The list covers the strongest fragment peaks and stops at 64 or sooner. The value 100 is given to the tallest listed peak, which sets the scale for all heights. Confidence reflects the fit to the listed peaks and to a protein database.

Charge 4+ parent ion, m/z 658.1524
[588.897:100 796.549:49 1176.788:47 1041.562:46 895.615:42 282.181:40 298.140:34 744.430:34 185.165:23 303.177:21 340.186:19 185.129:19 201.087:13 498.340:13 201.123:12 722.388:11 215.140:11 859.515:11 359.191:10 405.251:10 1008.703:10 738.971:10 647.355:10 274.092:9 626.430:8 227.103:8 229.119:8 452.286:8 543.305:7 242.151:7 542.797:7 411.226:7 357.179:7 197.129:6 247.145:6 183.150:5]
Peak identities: 498.340: y4 | 626.430: y5 +K | 796.549: y7 +AV | 895.615: y8 +V | 1008.703: y9 +L | 1176.788: y11 +PA | 588.897: y11²⁺ | 405.251: b3 +KLY | 744.430: b6 +PEL | 1041.562: b9 +PAE | 185.129: int. IA | 197.129: int. VP | 201.087: int. AE | 201.123: int. EV-CO | 227.103: int. PE | 229.119: int. EV | 282.181: int. LPA | 298.140: int. PAE | 340.186: int. PEL | 411.226: int. ELPA | 452.286: int. PALVA
Potential peptides:
1. KLYPELPAEIAEVPALVAVKPLLR	0.90
PTMs: none; Chemical formula: C125H209N29O32; Calculated monoisotopic mass: 2628.5618 Da; Explained intensity: 78%; Bonds covered: 9 of 23; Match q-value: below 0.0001; Protein match: Ectopic P granules protein 5 homolog (Epg5, Q80TA9); Residues: 210-233; Species: Mus musculus; Neutral mass: 2628.580 Da; Order not fixed by the main ion series: K1-Y3, P4-L6, P7-E9, I10-V13, P14-A15, A18-V19, P21-R24

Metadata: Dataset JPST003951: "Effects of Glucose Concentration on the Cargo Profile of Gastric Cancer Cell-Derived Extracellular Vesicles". Species of origin: Mus musculus. EVs isolated from conditioned media of GAN-KP cells; proteins analysed by LC-MS/MS on a Q Exactive and searched against SwissProt Mus musculus. Recorded for this sample: strain: GAN-KP gastric cancer cells; material: extracellular vesicles from conditioned medium. The digest was prepared with trypsin. Instrument = Q Exactive.